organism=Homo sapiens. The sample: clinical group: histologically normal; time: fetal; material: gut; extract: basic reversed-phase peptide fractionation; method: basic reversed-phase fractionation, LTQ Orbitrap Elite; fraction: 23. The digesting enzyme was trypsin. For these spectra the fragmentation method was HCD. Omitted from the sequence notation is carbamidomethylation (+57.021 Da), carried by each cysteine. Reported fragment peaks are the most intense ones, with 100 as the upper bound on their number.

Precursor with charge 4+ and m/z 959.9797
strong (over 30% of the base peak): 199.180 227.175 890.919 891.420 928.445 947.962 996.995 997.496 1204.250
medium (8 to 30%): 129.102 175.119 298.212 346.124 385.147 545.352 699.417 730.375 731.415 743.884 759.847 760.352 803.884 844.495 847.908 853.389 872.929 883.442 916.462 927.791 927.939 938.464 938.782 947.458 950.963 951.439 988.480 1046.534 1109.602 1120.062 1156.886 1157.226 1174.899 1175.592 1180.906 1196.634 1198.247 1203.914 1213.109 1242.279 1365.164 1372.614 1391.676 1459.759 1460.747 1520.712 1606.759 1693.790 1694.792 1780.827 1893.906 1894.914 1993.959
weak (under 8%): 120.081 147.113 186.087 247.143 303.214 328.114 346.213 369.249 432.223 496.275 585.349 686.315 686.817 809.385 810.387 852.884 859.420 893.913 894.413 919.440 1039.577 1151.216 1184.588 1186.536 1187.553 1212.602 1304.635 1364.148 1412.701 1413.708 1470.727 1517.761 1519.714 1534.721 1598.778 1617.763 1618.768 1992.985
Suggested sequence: LIAASSRPNQASSEGQFVVLSSSQSEESDLGEGGKKR picked at isotope +1
Assignment confidence: 0.80
Other contenders: LIAASSRPNQASSEGQ[Deamidated]FVVLSSSQSEESDLGEGGKKR (confidence 0.10)
A deamidated peptide is hard to tell from a heavier isotope of the unmodified one.
Interpreted peaks under the best match: [(175.119, "y1"), (303.214, "y2"), (545.352, "y5"), (731.415, "y7"), (844.495, "y8"), (1175.592, "y11"), (1304.635, "y12"), (1391.676, "y13"), (1519.714, "y14"), (1606.759, "y15"), (803.884, "y15^2"), (1693.790, "y16"), (1780.827, "y17"), (890.919, "y17^2"), (1893.906, "y18"), (947.458, "y18^2"), (1992.985, "y19"), (996.995, "y19^2"), (1046.534, "y20^2"), (1120.062, "y21^2"), (1212.602, "y23^2"), (1364.148, "y26^2"), (1520.712, "y29^2"), (1203.914, "y35^3"), (227.175, "b2"), (298.212, "b3"), (369.249, "b4"), (699.417, "b7"), (1109.602, "b11"), (1196.634, "b12"), (1412.701, "b14"), (872.929, "b17^2"), (938.464, "y18-H2O^2"), (988.480, "y19-NH3^2"), (1694.792, "b34-NH3^2"), (199.180, "a2"), (186.087, "int GQ"), (247.143, "int FV"), (328.114, "int SEE-H2O"), (346.124, "int SEE"), (346.213, "int FVV"), (432.223, "int GQFV"), (120.081, "immonium F"), (891.420, "y17^2 isotope"), (947.962, "y18^2 isotope"), (997.496, "y19^2 isotope"), (1204.250, "y35^3 isotope"), (1213.109, "y23^2 isotope"), (1413.708, "b14 isotope"), (1894.914, "y18 isotope")]